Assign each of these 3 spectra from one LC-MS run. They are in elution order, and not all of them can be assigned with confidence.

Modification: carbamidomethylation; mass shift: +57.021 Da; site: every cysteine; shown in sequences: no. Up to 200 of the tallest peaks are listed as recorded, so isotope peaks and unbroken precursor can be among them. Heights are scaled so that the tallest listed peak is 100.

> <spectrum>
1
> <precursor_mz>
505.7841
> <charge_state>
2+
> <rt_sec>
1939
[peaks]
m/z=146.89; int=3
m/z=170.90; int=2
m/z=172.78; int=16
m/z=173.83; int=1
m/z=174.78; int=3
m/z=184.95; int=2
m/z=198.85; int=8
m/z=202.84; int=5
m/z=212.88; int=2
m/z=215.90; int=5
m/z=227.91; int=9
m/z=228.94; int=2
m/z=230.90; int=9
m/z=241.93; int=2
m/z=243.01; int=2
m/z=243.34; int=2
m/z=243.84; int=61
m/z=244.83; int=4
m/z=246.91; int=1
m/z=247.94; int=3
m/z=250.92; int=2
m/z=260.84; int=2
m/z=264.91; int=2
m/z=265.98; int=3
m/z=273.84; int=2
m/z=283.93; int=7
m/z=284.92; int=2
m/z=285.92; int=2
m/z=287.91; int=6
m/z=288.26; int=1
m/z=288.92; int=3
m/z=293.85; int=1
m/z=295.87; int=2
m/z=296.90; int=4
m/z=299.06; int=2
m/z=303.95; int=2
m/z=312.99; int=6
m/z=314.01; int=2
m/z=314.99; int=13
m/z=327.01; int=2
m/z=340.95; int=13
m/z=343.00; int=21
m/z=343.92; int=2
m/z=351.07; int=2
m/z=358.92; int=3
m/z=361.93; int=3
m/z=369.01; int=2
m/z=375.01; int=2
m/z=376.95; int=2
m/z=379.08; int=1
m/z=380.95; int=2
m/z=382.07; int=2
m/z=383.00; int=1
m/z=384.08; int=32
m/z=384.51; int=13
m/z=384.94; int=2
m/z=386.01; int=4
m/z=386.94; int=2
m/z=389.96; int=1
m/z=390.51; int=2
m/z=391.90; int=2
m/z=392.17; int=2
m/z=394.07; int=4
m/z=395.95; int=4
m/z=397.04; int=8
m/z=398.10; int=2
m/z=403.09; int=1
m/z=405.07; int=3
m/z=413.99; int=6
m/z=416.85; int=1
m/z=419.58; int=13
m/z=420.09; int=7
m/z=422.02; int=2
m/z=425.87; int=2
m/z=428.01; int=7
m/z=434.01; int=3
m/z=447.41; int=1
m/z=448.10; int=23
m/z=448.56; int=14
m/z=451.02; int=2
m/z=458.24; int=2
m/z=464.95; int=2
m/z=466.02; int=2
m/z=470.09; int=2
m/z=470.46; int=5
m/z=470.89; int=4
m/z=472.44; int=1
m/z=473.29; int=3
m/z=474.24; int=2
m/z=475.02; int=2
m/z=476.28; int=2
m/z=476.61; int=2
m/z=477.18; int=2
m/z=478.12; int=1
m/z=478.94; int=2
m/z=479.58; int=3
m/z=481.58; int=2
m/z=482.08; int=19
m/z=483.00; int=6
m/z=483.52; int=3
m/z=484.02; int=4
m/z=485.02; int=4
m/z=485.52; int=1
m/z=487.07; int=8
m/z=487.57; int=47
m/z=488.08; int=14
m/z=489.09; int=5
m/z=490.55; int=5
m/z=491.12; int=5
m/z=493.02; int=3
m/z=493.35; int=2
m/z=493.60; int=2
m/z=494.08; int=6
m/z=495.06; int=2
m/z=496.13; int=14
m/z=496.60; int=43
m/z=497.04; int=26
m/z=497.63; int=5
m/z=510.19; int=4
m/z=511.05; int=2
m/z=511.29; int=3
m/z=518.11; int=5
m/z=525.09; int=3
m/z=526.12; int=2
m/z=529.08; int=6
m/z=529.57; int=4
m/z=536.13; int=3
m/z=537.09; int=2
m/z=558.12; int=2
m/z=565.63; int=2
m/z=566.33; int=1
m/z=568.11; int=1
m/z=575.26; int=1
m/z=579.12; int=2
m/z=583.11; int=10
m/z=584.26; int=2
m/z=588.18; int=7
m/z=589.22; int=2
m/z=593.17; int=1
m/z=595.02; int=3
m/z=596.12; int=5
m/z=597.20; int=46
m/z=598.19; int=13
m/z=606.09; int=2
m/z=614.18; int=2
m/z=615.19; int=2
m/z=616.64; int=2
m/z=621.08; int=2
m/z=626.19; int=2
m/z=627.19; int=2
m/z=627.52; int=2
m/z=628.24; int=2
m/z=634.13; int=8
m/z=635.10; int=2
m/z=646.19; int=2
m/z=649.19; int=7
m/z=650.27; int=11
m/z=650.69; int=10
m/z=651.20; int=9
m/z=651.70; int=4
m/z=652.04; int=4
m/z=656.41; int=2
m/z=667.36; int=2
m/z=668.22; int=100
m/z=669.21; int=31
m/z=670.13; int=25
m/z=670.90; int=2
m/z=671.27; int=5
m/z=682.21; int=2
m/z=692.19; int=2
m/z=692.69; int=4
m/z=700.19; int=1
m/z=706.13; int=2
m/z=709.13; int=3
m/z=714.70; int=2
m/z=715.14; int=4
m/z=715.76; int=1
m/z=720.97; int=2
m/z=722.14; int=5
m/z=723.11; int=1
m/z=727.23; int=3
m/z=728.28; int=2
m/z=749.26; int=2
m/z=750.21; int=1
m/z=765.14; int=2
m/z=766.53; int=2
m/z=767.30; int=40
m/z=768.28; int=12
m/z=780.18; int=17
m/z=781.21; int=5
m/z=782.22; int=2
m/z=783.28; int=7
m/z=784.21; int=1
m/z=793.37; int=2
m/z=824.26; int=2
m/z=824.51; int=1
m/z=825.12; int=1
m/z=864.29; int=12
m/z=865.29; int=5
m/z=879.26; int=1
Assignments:
- y1 +K, 146.89
- y2 +H, 283.93
- y4 +LV, 496.13
- y5 +S, 583.11
- y7 +IA, 767.30
- y7^2, 384.08
- y8^2 +A, 419.58
- y9^2 +G, 448.10
- b2 +DG, 172.78
- b3 +A, 243.84
- b5 +IA, 428.01
- b7 +SL, 628.24
- b8 +V, 727.23
- b9 +H, 864.29
- a3, 215.90
- parent-H2O^2, 496.60
- y5+i, 584.26
- b8+i, 728.28
- y7+i, 768.28
- b9+i, 865.29
Best candidate: DGAIASLVHK - 0.35
Neutral mass: 1009.554 Da

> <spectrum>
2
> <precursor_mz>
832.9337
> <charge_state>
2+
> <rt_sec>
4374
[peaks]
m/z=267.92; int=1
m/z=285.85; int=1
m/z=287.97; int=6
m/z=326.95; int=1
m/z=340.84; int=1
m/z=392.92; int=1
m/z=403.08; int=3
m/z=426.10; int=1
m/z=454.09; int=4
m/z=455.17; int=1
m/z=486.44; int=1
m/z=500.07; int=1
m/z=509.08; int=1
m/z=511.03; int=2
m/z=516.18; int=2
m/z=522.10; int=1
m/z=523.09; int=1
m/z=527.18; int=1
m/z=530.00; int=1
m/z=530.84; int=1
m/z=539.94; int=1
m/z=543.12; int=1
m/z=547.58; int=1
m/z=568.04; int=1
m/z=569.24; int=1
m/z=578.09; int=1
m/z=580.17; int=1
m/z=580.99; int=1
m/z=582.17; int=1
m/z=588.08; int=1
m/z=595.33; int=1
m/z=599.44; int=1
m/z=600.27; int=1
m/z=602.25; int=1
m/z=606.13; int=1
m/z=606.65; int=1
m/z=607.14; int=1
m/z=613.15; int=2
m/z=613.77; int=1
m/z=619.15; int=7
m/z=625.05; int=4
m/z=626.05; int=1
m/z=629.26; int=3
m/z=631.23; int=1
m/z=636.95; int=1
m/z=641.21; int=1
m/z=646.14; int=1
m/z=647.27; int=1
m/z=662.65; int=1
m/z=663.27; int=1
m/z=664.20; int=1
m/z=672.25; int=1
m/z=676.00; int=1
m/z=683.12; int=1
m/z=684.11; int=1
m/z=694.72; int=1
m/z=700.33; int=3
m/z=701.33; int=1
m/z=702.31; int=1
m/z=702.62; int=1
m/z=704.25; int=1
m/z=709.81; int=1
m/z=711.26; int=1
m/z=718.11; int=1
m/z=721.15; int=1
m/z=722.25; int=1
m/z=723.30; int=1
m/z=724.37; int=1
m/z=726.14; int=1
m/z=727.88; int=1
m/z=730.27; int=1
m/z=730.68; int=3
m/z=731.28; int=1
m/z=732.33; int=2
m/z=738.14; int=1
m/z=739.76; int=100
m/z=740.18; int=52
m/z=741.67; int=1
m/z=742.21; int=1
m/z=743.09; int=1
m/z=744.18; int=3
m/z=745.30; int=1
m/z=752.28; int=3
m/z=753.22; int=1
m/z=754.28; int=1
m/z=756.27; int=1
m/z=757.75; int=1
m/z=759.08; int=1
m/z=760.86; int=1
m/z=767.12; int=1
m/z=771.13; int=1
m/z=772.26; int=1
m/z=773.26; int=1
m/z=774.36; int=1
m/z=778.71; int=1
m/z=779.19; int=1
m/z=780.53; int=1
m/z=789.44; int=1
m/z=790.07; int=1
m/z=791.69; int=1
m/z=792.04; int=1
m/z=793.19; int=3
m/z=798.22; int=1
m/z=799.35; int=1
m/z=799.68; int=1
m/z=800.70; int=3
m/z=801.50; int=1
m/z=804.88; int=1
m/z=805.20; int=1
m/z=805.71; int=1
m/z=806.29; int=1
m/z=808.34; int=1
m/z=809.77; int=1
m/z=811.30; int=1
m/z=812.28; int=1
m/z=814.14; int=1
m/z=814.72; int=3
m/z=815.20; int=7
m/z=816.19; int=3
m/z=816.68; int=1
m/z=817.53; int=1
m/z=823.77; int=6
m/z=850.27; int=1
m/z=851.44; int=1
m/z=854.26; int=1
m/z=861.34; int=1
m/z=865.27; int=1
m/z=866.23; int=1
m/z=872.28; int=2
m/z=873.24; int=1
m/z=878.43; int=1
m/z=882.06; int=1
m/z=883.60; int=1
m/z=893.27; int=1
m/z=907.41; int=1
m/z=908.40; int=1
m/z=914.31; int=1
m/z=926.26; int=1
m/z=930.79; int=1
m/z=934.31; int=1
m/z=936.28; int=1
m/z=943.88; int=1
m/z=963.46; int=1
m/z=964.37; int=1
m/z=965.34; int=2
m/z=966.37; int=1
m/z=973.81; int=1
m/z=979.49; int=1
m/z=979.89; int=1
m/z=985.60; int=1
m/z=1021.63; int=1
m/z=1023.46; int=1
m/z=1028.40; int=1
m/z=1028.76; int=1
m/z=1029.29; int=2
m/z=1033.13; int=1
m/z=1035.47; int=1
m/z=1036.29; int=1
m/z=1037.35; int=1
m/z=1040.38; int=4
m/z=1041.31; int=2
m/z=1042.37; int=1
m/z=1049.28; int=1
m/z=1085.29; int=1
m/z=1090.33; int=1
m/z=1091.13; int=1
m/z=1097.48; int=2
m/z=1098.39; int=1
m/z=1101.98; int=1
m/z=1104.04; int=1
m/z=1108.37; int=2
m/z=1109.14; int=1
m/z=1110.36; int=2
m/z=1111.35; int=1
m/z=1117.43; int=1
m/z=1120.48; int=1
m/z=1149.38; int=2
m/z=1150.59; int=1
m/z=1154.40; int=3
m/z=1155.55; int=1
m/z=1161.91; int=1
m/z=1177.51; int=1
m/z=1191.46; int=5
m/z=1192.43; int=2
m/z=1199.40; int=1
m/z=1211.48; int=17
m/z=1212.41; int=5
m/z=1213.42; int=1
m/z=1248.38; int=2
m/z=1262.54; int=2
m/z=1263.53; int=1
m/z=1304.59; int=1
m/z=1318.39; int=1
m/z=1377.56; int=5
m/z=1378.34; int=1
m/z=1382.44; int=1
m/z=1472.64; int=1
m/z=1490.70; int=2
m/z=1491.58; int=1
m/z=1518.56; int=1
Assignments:
- y2 +IR, 287.97
- y3 +D, 403.08
- y5 +LI, 629.26
- y6 +A, 700.33
- y7 +D, 815.20
- y8 +G, 872.28
- y10 +PA, 1040.38
- y11 +G, 1097.48
- y12 +G, 1154.40
- y13 +G, 1211.48
- y16^2 +PGI, 739.76
- b5, 454.09
- b8 +GGG, 625.05
- b10 +PA, 793.19
- b14, 1149.38
- b15 +I, 1262.54
- b16 +D, 1377.56
- parent-H2O^2, 823.77
- b5+i, 455.17
- b8+i, 626.05
- y6+i, 701.33
- y7+i, 816.19
- y8+i, 873.24
- y10+i, 1041.31
- y11+i, 1098.39
- y12+i, 1155.55
- y13+i, 1212.41
- b15+i, 1263.53
Best candidate: GEPGIGGGPAGDALIDIR - 0.98
Modified residues: none | Neutral mass: 1663.853 Da

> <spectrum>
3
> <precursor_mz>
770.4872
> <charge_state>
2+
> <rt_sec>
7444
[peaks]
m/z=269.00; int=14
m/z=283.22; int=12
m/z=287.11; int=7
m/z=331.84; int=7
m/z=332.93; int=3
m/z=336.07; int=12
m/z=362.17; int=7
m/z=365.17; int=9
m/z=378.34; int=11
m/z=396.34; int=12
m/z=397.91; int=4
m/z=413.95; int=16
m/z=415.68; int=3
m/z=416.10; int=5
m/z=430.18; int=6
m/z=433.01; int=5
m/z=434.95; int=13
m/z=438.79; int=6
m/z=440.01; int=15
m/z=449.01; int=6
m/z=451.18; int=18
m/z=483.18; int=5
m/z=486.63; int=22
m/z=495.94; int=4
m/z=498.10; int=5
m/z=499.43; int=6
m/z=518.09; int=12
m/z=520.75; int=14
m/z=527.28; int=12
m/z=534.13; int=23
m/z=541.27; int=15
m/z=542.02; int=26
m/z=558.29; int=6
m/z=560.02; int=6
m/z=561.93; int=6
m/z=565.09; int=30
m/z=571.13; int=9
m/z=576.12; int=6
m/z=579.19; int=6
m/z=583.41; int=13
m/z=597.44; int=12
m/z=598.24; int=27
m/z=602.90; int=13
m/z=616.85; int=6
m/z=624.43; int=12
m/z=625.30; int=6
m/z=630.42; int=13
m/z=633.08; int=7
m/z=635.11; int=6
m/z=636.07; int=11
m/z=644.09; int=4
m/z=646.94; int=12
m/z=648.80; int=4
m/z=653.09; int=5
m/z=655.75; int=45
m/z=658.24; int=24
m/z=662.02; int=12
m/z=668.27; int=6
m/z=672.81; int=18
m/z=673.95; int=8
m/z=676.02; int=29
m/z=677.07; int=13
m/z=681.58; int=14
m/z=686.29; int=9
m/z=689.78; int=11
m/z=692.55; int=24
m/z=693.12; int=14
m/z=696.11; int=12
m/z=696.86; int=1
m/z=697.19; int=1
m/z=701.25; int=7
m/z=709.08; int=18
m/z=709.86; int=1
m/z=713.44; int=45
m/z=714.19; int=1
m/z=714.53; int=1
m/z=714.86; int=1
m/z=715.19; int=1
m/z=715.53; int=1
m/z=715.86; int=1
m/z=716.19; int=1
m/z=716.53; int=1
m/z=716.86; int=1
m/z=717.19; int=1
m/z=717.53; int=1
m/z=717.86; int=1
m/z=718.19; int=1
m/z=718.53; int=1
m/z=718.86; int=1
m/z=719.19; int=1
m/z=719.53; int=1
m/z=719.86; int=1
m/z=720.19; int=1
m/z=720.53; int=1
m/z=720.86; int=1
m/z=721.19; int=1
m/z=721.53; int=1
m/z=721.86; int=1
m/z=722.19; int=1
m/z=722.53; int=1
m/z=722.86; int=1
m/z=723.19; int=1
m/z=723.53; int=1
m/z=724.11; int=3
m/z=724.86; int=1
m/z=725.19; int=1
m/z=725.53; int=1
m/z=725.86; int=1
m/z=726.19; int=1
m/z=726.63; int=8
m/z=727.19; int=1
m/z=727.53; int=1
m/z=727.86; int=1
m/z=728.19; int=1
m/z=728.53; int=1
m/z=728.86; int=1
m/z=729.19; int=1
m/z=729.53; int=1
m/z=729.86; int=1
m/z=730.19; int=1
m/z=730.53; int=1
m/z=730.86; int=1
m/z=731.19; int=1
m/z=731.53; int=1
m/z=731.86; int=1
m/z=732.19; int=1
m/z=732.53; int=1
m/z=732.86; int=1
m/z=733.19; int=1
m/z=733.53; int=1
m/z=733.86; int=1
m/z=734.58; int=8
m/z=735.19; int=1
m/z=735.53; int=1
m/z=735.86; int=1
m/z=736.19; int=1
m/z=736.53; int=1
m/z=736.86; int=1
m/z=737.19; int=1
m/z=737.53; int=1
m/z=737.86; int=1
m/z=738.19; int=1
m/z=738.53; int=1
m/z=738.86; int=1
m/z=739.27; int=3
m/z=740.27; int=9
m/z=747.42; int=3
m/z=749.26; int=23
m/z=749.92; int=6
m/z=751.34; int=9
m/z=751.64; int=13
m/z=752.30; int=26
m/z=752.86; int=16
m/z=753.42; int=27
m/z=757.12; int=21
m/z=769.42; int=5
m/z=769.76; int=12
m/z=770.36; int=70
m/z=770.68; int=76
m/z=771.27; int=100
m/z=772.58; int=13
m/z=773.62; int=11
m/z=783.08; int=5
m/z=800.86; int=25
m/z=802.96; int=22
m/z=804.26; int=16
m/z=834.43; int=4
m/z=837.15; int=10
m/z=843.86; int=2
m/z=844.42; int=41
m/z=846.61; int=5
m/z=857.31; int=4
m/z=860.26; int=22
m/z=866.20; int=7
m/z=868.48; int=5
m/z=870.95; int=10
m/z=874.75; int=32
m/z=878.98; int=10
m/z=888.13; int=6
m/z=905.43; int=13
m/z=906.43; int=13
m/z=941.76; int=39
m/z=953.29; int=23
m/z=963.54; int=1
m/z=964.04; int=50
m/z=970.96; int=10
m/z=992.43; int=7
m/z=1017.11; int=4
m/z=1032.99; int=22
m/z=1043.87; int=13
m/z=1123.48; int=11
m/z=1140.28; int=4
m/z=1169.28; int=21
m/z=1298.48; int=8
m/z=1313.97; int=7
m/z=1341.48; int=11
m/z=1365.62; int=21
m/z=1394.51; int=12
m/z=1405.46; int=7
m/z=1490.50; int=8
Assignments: no assignments
Best candidate: none found
Neutral mass: 1538.960 Da

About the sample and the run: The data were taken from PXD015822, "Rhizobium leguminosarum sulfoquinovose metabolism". The origin of the sample is Rhizobium cf. leguminosarum. Protease for the digest: trypsin. The instrument was LTQ Orbitrap Elite, and the fragmentation method was CID. Fragment tolerance: 0.5 m/z.